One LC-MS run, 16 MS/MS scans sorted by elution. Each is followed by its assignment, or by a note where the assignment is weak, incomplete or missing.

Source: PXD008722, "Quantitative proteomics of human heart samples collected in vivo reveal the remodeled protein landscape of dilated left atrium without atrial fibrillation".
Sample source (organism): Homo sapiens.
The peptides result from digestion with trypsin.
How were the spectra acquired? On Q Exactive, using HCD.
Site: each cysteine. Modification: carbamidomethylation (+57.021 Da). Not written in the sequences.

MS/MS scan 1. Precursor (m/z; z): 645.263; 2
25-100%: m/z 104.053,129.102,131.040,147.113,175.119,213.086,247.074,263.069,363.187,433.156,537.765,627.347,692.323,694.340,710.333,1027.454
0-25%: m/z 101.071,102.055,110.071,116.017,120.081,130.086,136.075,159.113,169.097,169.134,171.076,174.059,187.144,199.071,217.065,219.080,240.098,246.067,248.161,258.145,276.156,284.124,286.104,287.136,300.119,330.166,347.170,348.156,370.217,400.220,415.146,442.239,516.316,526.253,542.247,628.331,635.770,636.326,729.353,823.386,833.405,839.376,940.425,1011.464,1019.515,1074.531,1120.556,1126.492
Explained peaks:
* 147.113 = y1
* 276.156 = y2
* 363.187 = y3
* 526.253 = y4
* 710.333 = y6
* 839.376 = y7
* 940.425 = y8
* 1027.454 = y9
* 263.069 = b2
* 129.102 = y1-18
* 130.086 = y1-17
* 258.145 = y2-18
* 692.323 = y6-18
* 199.071 = b2-64
* 286.104 = b3-64
* 348.156 = int P(ox)AY
* 433.156 = int DSTE
* 102.055 = imm(E)
* 104.053 = imm(M)
* 136.075 = imm(Y)
Leading candidate: M(ox)DSTEP(ox)AYSEK
Certainty: 0.70
Not ruled out: -

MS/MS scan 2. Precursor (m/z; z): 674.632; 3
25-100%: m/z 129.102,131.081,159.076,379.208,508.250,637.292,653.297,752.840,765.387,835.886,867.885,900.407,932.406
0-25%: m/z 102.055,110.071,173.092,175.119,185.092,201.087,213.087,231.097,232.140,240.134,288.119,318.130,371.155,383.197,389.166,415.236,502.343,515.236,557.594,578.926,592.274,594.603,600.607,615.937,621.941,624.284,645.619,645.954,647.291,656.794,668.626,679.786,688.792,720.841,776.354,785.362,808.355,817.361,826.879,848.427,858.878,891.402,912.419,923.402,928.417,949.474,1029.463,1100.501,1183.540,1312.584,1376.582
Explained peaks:
* 175.119 = y1
* 232.140 = y2
* 379.208 = y3
* 508.250 = y4
* 637.292 = y5
* 765.387 = y6
* 383.197 = y6^2
* 928.417 = y7
* 1029.463 = y8
* 515.236 = y8^2
* 1100.501 = y9
* 1376.582 = y11
* 688.792 = y11^2
* 752.840 = y12^2
* 817.361 = y13^2
* 867.885 = y14^2
* 578.926 = y14^3
* 932.406 = y15^2
* 621.941 = y15^3
* 645.619 = y16^3
* 159.076 = b2
* 288.119 = b3
* 389.166 = b4
* 1183.540 = y10-64
* 1312.584 = y11-64
* 656.794 = y11-64^2
* 679.786 = y11-18^2
* 720.841 = y12-64^2
* 785.362 = y13-64^2
* 808.355 = y13-18^2
* 835.886 = y14-64^2
* 858.878 = y14-18^2
* 900.407 = y15-64^2
* 923.402 = y15-18^2
* 371.155 = b4-18
* 131.081 = a2
* 653.297 = parent-64^3
* 668.626 = parent-18^3
* 173.092 = int AT
* 201.087 = int AE
* 213.087 = int ET-18
* 231.097 = int ET
* 102.055 = imm(E)
* 645.954 = y16^3 isotope
Leading candidate: SAETEKEM(ox)ATM(diox)KEEFGR
Certainty: 0.90
Not ruled out: -
Share of listed intensity explained: 79%; Bonds covered: 15 of 16; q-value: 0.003; Order not shown by the fragments: E7-M8

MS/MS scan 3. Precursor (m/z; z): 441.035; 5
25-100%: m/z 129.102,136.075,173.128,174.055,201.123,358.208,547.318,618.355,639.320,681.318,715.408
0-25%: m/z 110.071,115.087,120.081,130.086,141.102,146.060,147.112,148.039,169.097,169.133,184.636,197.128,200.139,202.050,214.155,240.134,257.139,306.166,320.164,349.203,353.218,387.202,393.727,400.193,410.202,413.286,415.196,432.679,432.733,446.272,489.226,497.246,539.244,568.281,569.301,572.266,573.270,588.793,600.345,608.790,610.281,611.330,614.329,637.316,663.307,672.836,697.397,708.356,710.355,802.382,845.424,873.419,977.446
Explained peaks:
* 147.112 = y1
* 446.272 = y4
* 547.318 = y5
* 618.355 = y6
* 715.408 = y7
* 358.208 = y7^2
* 393.727 = y8^2
* 200.139 = b2
* 614.329 = b5
* 588.793 = b10^2
* 637.316 = b11^2
* 672.836 = b12^2
* 708.356 = b13^2
* 129.102 = y1-18
* 130.086 = y1-17
* 600.345 = y6-18
* 697.397 = y7-18
* 349.203 = y7-18^2
* 240.134 = int PAA
* 400.193 = int AGRD
* 415.196 = int PVW(diox)
* 569.301 = int PATGNK
* 136.075 = imm(Y)
Leading candidate: AKPVW(diox)YAGRDPAAAPATGNKK
Certainty: 0.85
Not ruled out: -
Share of listed intensity explained: 42%; Bonds covered: 11 of 20; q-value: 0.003; Order not shown by the fragments: A1-K2, P3-W5, Y6-D10, G18-K20

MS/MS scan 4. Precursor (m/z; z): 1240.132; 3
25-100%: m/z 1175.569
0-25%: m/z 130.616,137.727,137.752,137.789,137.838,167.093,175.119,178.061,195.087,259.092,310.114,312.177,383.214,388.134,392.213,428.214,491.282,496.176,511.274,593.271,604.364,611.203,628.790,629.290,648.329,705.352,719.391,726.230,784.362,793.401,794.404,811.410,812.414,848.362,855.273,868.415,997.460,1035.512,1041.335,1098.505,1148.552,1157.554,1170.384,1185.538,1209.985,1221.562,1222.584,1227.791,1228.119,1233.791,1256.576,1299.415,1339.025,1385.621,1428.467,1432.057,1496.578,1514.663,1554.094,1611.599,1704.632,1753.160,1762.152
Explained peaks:
* 175.119 = y1
* 312.177 = y2
* 383.214 = y3
* 511.274 = y4
* 648.329 = y5
* 705.352 = y6
* 868.415 = y7
* 997.460 = y8
* 1098.505 = y9
* 1185.538 = y10
* 593.271 = y10^2
* 1256.576 = y11
* 628.790 = y11^2
* 1385.621 = y12
* 1514.663 = y13
* 195.087 = b2
* 310.114 = b3
* 496.176 = b5
* 611.203 = b6
* 726.230 = b7
* 855.273 = b8
* 1041.335 = b10
* 1170.384 = b11
* 1299.415 = b12
* 1428.467 = b13
* 167.093 = a2
* 1233.791 = parent-17^3
* 388.134 = int EEE
* 629.290 = y11^2 isotope
Leading candidate: GHDGEDDEGEEEEEEEEEEEEASTEYGHQAHR isolated at M+2
Certainty: 0.99
Not ruled out: -
Share of listed intensity explained: 34%; Bonds covered: 23 of 31; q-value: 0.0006; Order not shown by the fragments: G1-H2, G4-E5, G9-E10

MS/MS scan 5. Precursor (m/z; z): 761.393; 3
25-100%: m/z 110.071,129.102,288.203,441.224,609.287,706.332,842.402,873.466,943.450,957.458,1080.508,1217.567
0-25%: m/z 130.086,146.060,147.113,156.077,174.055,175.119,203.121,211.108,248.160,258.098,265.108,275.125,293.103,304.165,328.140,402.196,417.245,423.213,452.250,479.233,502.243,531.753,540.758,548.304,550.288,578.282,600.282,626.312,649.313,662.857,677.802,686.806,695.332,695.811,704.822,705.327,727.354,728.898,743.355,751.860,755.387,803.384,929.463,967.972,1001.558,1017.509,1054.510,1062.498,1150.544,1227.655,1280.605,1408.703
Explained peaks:
* 147.113 = y1
* 248.160 = y2
* 548.304 = y5
* 873.466 = y8
* 1001.558 = y9
* 1227.655 = y11
* 662.857 = y12^2
* 502.243 = b4
* 649.313 = b5
* 706.332 = b6
* 803.384 = b7
* 402.196 = b7^2
* 957.458 = b9
* 479.233 = b9^2
* 1054.510 = b10
* 1280.605 = b12
* 1408.703 = b13
* 967.972 = b18^2
* 1017.509 = b19^2
* 129.102 = y1-18
* 130.086 = y1-17
* 203.121 = a2
* 929.463 = a9
* 755.387 = parent-17^3
* 452.250 = int PPEK
* 626.312 = int PEVSNV
Leading candidate: MVDRFGPPGPPEKPEVSNVTK isolated at M+1
Certainty: 0.99
Not ruled out: -
Share of listed intensity explained: 36%; Bonds covered: 12 of 20; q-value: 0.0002; Order not shown by the fragments: M1-R4, P8-G9, P11-E12, P14-V16, S17-N18

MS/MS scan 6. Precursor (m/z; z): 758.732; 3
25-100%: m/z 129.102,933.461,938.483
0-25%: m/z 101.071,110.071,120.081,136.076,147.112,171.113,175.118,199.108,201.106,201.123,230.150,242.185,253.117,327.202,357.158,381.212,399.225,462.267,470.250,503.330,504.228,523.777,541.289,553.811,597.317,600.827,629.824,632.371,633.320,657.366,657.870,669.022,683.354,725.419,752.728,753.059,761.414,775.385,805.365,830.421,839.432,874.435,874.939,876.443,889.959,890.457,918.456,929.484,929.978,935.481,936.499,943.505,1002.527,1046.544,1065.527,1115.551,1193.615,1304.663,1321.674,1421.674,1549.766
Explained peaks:
* 147.112 = y1
* 503.330 = y4
* 632.371 = y5
* 761.414 = y6
* 381.212 = y6^2
* 876.443 = y7
* 933.461 = y8
* 1046.544 = y9
* 523.777 = y9^2
* 1193.615 = y10
* 1321.674 = y11
* 1549.766 = y13
* 775.385 = y13^2
* 839.432 = y14^2
* 889.959 = y15^2
* 938.483 = y16^2
* 1002.527 = y17^2
* 399.225 = b3
* 597.317 = b5
* 725.419 = b6
* 541.289 = b9^2
* 129.102 = y1-18
* 830.421 = y14-18^2
* 929.484 = y16-18^2
* 929.978 = y16-17^2
* 253.117 = b2-18
* 752.728 = parent-18^3
* 753.059 = parent-17^3
* 171.113 = int LG
* 199.108 = int PT
* 201.123 = int TV
* 230.150 = int TK
* 242.185 = int LK
* 327.202 = int KPT
* 357.158 = int PMQ
* 504.228 = int PMQF
* 683.354 = int PTKPMQ
* 101.071 = imm(Q)
* 120.081 = imm(F)
* 890.457 = y15^2 isotope
Leading candidate: (fo)-ELKPTKPMQFLGDEETVRK
Certainty: 0.75
Not ruled out: -

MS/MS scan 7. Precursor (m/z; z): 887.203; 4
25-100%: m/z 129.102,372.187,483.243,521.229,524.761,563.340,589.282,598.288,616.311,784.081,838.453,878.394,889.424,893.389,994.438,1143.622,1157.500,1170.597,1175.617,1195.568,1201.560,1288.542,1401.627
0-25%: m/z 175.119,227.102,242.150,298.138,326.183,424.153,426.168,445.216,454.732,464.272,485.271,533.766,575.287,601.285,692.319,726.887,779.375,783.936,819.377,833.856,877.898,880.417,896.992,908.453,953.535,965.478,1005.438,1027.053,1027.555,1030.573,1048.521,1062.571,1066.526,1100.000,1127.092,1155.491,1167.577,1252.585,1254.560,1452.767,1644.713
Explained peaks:
* 889.424 = y9
* 445.216 = y9^2
* 1170.597 = y12
* 1452.767 = y15
* 726.887 = y15^2
* 896.992 = y18^2
* 953.535 = y19^2
* 1027.053 = y20^2
* 1062.571 = y21^2
* 1127.092 = y22^2
* 1175.617 = y23^2
* 784.081 = y23^3
* 464.272 = b4
* 563.340 = b5
* 908.453 = b8
* 454.732 = b8^2
* 965.478 = b9
* 483.243 = b9^2
* 1066.526 = b10
* 533.766 = b10^2
* 1195.568 = b11
* 598.288 = b11^2
* 129.102 = y1-18
* 1030.573 = y21-64^2
* 1143.622 = y23-64^2
* 1048.521 = b10-18
* 524.761 = b10-18^2
* 589.282 = b11-18^2
* 1167.577 = a11
* 227.102 = int EP
* 242.150 = int LQ
* 298.138 = int PEA
* 1027.555 = y20^2 isotope
Leading candidate: ARVHVSEEGTEPEAM(ox)LQVLGPKPALPAGTEDTAK isolated at M+1
Certainty: 0.90
Not ruled out: -
Share of listed intensity explained: 56%; Bonds covered: 14 of 33; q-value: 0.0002; Order not shown by the fragments: A1-H4, S6-E8, Q17-L19, G20-K22, P23-L25, P26-K34

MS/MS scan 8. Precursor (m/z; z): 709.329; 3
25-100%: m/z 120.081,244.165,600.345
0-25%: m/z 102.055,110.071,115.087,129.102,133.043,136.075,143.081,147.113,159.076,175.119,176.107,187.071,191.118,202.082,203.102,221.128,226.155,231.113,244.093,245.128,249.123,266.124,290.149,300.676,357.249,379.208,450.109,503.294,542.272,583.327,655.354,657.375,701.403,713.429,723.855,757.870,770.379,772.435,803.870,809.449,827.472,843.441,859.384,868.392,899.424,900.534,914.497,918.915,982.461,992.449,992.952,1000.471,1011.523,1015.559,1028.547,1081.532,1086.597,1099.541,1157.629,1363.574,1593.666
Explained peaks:
* 147.113 = y1
* 244.165 = y2
* 357.249 = y3
* 701.403 = y6
* 772.435 = y7
* 900.534 = y8
* 1015.559 = y9
* 1086.597 = y10
* 1157.629 = y11
* 723.855 = y13^2
* 803.870 = y14^2
* 868.392 = y15^2
* 918.915 = y16^2
* 992.449 = y17^2
* 143.081 = b2
* 290.149 = b3
* 129.102 = y1-18
* 226.155 = y2-18
* 859.384 = y15-18^2
* 115.087 = a2
* 159.076 = int AD-28
* 187.071 = int AD
* 221.128 = int FT-28
* 231.113 = int FT-18
* 249.123 = int FT
* 450.109 = int ECC
* 102.055 = imm(E)
* 120.081 = imm(F)
* 133.043 = imm(C(cam))
* 992.952 = y17^2 isotope
Leading candidate: AAFTECCQ(deam)AADKAACLLPK
Certainty: 0.99
Not ruled out: -
Share of listed intensity explained: 59%; Bonds covered: 14 of 18; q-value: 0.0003; Order not shown by the fragments: C7-Q8, A14-L16

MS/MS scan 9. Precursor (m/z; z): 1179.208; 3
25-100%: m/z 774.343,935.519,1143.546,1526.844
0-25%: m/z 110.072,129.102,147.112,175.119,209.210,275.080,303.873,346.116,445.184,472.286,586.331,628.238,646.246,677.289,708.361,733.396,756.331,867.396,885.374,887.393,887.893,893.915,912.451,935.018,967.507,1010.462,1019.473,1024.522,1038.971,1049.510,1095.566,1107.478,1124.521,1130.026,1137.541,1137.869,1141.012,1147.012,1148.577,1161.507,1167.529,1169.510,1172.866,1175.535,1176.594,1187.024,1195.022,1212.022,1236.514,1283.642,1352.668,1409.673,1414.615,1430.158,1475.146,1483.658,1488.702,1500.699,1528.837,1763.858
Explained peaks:
* 175.119 = y1
* 472.286 = y4
* 586.331 = y5
* 733.396 = y6
* 967.507 = y8
* 1024.522 = y9
* 1095.566 = y10
* 1283.642 = y12
* 1500.699 = y14
* 893.915 = y17^2
* 1414.615 = y26^2
* 708.361 = b7
* 912.451 = b9
* 1049.510 = b10
* 1148.577 = b11
* 1483.658 = y14-17
* 1212.022 = b23-18^2
* 110.072 = imm(H)
Leading candidate: GLTEGLHGFHVH(ox)EFGDNTAGCTSAGPHFNPLSR
Certainty: 0.35
Not ruled out: -

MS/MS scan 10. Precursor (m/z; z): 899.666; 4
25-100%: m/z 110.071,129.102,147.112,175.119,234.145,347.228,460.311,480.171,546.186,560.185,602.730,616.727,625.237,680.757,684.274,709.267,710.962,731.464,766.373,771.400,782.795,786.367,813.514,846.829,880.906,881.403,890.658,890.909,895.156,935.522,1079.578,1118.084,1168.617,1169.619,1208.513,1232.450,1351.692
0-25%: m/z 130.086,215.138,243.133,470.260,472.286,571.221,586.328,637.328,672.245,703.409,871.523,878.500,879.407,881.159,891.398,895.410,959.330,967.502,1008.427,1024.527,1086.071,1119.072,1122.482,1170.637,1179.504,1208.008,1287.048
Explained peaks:
* 147.112 = y1
* 234.145 = y2
* 347.228 = y3
* 460.311 = y4
* 731.464 = y7
* 878.500 = y8
* 935.522 = y9
* 1079.578 = y11
* 1351.692 = y15
* 684.274 = b5
* 959.330 = b7
* 480.171 = b7^2
* 560.185 = b8^2
* 1232.450 = b9
* 616.727 = b9^2
* 680.757 = b10^2
* 709.267 = b11^2
* 782.795 = b12^2
* 846.829 = b13^2
* 710.962 = b17^3
* 1122.482 = b18^2
* 1179.504 = b20^2
* 1208.008 = b21^2
* 1287.048 = b23^2
* 129.102 = y1-18
* 130.086 = y1-17
* 871.523 = y9-64
* 672.245 = b10-17^2
* 895.156 = parent-17^4
* 215.138 = int LT
* 110.071 = imm(H)
* 895.410 = parent-17^4 isotope
* 1208.513 = b21^2 isotope
Leading candidate: KECEHCDCLQGFQLTHSLGGGTGSGM(ox)GTLLISK isolated at M+1
Certainty: 0.99
Not ruled out: -
Share of listed intensity explained: 61%; Bonds covered: 21 of 32; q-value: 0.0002; Order not shown by the fragments: K1-H5, C6-D7, L14-S17, G27-L29

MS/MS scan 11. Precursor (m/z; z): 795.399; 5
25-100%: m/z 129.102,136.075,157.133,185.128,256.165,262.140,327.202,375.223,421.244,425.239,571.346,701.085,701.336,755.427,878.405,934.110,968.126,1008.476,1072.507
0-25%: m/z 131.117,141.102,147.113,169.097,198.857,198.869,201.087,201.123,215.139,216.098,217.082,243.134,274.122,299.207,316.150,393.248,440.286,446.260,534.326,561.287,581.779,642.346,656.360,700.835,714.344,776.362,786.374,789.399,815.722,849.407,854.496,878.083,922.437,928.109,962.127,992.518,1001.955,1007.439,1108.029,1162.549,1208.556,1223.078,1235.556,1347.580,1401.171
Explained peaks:
* 147.113 = y1
* 262.140 = y2
* 375.223 = y3
* 446.260 = y4
* 561.287 = y5
* 789.399 = y7
* 1008.476 = y18^2
* 1072.507 = y20^2
* 1108.029 = y21^2
* 878.083 = y25^3
* 934.110 = y27^3
* 185.128 = b2
* 256.165 = b3
* 327.202 = b4
* 440.286 = b5
* 656.360 = b7
* 755.427 = b8
* 854.496 = b9
* 129.102 = y1-18
* 157.133 = a2
* 299.207 = a4
* 316.150 = int SEV
Leading candidate: LAAAISEVVSQTPASTTQAGAPPRDTSQSDKDLDDALDK isolated at M+3
Certainty: 0.85
Not ruled out: -
Share of listed intensity explained: 42%; Bonds covered: 18 of 38; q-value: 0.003; Order not shown by the fragments: L1-A2, S6-E7, S10-T12, P13-A14, S15-Q18, G20-A21, P22-D32, L33-D34

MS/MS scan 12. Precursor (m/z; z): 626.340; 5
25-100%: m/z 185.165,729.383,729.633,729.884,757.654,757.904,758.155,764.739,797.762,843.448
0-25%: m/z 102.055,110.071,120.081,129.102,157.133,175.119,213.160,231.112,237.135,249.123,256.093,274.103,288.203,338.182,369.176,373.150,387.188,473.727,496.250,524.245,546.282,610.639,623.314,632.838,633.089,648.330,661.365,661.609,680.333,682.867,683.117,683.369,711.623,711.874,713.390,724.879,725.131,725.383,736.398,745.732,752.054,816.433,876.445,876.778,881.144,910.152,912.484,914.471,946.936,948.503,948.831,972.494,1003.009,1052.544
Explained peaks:
* 175.119 = y1
* 288.203 = y2
* 661.365 = y5
* 912.484 = y16^2
* 745.732 = y20^3
* 764.739 = y21^3
* 797.762 = y22^3
* 843.448 = y23^3
* 881.144 = y24^3
* 910.152 = y25^3
* 948.503 = y26^3
* 213.160 = b2
* 736.398 = b7
* 757.904 = y13-18^2
* 185.165 = a2
* 256.093 = int ADS-18
* 274.103 = int ADS
* 338.182 = int SLH
* 387.188 = int LADS
* 102.055 = imm(E)
* 110.071 = imm(H)
* 120.081 = imm(F)
* 948.831 = y26^3 isotope
Leading candidate: VLADSLHVGPSARPPPSLSLREGEPFELR isolated at M+1
Certainty: 0.90
Not ruled out: -
Share of listed intensity explained: 43%; Bonds covered: 12 of 28; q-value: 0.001; Order not shown by the fragments: V1-L2, P10-R13, P14-E24, P25-E27

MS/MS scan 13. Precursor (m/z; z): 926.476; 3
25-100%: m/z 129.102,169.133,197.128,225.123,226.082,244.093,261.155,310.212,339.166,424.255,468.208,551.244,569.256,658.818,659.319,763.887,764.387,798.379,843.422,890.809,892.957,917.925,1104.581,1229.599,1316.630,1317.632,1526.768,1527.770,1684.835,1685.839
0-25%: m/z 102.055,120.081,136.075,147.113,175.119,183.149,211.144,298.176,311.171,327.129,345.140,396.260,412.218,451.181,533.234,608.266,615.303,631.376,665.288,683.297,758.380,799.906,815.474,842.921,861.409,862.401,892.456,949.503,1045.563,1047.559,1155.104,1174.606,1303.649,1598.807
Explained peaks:
* 147.113 = y1
* 1527.770 = y16
* 764.387 = y16^2
* 1598.807 = y17
* 799.906 = y17^2
* 1047.559 = b11
* 129.102 = y1-18
* 102.055 = imm(E)
* 120.081 = imm(F)
Leading candidate: GAQFSKTAAKGEAAAERPGEAAVASSPSK isolated at M+3
Certainty: 0.50
Not ruled out: -

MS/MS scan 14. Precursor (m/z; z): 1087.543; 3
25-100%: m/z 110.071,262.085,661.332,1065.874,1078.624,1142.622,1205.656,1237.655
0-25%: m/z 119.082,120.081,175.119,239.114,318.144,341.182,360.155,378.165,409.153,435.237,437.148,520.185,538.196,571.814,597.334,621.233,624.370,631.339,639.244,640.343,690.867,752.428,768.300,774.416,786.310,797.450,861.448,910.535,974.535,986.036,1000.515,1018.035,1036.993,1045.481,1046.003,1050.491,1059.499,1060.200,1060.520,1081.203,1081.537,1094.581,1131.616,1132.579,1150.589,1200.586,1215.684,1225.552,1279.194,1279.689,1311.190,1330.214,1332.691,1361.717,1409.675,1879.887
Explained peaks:
* 175.119 = y1
* 435.237 = y3
* 661.332 = y5
* 774.416 = y6
* 861.448 = y7
* 974.535 = y8
* 1142.622 = y10
* 571.814 = y10^2
* 1279.689 = y11
* 640.343 = y11^2
* 690.867 = y12^2
* 1018.035 = y18^2
* 1131.616 = y20^2
* 1237.655 = y22^2
* 1311.190 = y23^2
* 1361.717 = y24^2
* 262.085 = b2
* 409.153 = b3
* 538.196 = b4
* 639.244 = b5
* 786.310 = b6
* 1225.552 = b10
* 1409.675 = b12
* 1879.887 = b16
* 1059.499 = b18^2
* 597.334 = y5-64
* 797.450 = y7-64
* 910.535 = y8-64
* 1078.624 = y10-64
* 1215.684 = y11-64
* 631.339 = y11-18^2
* 986.036 = y18-64^2
* 1205.656 = y22-64^2
* 1279.194 = y23-64^2
* 520.185 = b4-18
* 621.233 = b5-18
* 768.300 = b6-18
* 1050.491 = b18-18^2
* 1065.874 = parent-64^3
* 1081.203 = parent-18^3
* 1081.537 = parent-17^3
* 239.114 = int TH
* 341.182 = int PDK
* 360.155 = int FPD
* 378.165 = int FET
* 437.148 = int CFE
* 624.370 = int PDKVAI
* 110.071 = imm(H)
* 120.081 = imm(F)
Leading candidate: TCFETFPDKVAIQLNDTHPALSIPELM(ox)R isolated at M+1
Certainty: 0.99
Not ruled out: -
Share of listed intensity explained: 85%; Bonds covered: 17 of 27; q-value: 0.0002; Order not shown by the fragments: T1-C2, P7-D8, K9-V10, A11-I12, Q13-D16, P19-A20, P24-E25, L26-M27

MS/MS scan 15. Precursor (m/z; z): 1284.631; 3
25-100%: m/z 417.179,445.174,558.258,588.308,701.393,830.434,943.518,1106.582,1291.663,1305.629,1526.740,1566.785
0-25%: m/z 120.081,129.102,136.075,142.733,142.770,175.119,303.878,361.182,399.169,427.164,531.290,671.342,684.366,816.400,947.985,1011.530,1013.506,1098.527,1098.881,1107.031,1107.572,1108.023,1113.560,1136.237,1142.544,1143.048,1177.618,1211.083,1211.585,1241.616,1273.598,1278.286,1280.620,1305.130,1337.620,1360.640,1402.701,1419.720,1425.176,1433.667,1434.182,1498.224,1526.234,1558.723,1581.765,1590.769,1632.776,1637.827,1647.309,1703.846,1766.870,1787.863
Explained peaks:
* 175.119 = y1
* 361.182 = y3
* 531.290 = y5
* 588.308 = y6
* 701.393 = y7
* 830.434 = y8
* 943.518 = y9
* 1106.582 = y10
* 1177.618 = y11
* 1291.663 = y12
* 1419.720 = y13
* 1566.785 = y14
* 1637.827 = y15
* 684.366 = y7-17
* 1402.701 = y13-17
* 1280.620 = y23-17^2
* 120.081 = imm(F)
* 136.075 = imm(Y)
Leading candidate: CSSILLHGKEQPLDEELKDAFQNAYLELGGLGER with a sodium ion in place of a proton (+21.982 Da); the site is not settled
Certainty: 0.40
Not ruled out: -

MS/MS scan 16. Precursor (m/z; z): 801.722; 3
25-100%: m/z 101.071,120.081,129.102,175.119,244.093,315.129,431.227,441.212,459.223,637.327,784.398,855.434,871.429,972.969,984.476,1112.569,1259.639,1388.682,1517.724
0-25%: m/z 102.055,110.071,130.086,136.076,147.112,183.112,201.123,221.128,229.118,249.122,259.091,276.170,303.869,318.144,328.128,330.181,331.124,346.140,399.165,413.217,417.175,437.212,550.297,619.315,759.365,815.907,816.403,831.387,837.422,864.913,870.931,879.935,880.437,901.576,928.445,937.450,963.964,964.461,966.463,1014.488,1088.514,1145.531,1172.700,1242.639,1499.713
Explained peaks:
* 175.119 = y1
* 437.212 = y3
* 550.297 = y4
* 637.327 = y5
* 784.398 = y6
* 855.434 = y7
* 984.476 = y8
* 1112.569 = y9
* 1259.639 = y10
* 1388.682 = y11
* 1517.724 = y12
* 759.365 = y12^2
* 815.907 = y13^2
* 879.935 = y14^2
* 937.450 = y15^2
* 972.969 = y16^2
* 1014.488 = y17^2
* 1145.531 = y19^2
* 229.118 = b2
* 459.223 = b4
* 619.315 = y5-18
* 837.422 = y7-18
* 966.463 = y8-18
* 1499.713 = y12-18
* 870.931 = y14-18^2
* 871.429 = y14-17^2
* 928.445 = y15-18^2
* 963.964 = y16-18^2
* 964.461 = y16-17^2
* 441.212 = b4-18
* 201.123 = a2
* 431.227 = a4
* 244.093 = int DQ
* 259.091 = int EE
* 276.170 = int FK
* 315.129 = int ADQ
* 328.128 = int DFT(-h2o)-18
* 346.140 = int DFT(-h2o)
* 417.175 = int DFT(-h2o)A
* 101.071 = imm(Q)
* 102.055 = imm(E)
* 120.081 = imm(F)
* 880.437 = y14^2 isotope
Leading candidate: IDFT(-h2o)ADQIEEFKEAFSLFDR
Certainty: 0.70
Not ruled out: IDFTAD(-h2o)QIEEFKEAFSLFDR (prob. 0.20)